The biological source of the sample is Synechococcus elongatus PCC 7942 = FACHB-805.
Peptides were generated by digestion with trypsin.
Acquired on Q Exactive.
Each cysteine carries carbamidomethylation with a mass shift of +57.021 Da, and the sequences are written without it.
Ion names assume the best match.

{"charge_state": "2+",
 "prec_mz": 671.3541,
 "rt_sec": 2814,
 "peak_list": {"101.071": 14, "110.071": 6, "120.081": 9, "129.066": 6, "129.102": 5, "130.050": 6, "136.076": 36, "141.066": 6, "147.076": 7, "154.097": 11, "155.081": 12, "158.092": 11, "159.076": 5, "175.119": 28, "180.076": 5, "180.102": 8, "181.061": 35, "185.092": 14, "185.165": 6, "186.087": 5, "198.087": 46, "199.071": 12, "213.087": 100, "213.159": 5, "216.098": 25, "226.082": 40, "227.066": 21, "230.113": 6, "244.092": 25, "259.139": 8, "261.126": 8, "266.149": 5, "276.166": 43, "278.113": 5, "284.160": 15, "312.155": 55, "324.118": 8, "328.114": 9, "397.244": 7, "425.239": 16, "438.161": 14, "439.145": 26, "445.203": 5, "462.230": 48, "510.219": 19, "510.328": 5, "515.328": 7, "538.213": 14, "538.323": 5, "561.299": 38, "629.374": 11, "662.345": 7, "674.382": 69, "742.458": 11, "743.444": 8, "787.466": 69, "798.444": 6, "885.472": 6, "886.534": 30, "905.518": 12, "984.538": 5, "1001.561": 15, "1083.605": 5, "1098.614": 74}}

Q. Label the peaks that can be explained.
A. 101.071 [a1+]; 158.092 [y1-NH3+]; 175.119 [y1+]; 185.092 [DP-CO internal]; 185.165 [VI-CO internal]; 213.087 [DP internal]; 213.159 [VI internal]; 216.098 [a2+]; 226.082 [b2-H2O+]; 227.066 [b2-NH3+]; 244.092 [b2+]; 259.139 [y2-NH3+]; 276.166 [y2+]; 312.155 [PDV internal]; 324.118 [b3-NH3+]; 328.114 [DPD internal]; 425.239 [PDVI internal]; 438.161 [b4-H2O+]; 439.145 [b4-NH3+]; 445.203 [y4-NH3+]; 462.230 [y4+]; 538.213 [b5-NH3+]; 538.323 [PDVIL internal]; 561.299 [y5+]; 662.345 [prec-H2O++]; 674.382 [y6+]; 787.466 [y7+]; 886.534 [y8+]; 984.538 [y9-NH3+]; 1001.561 [y9+]; 1098.614 [y10+]

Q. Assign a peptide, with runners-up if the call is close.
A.
* QDPDVILVGETR [99%]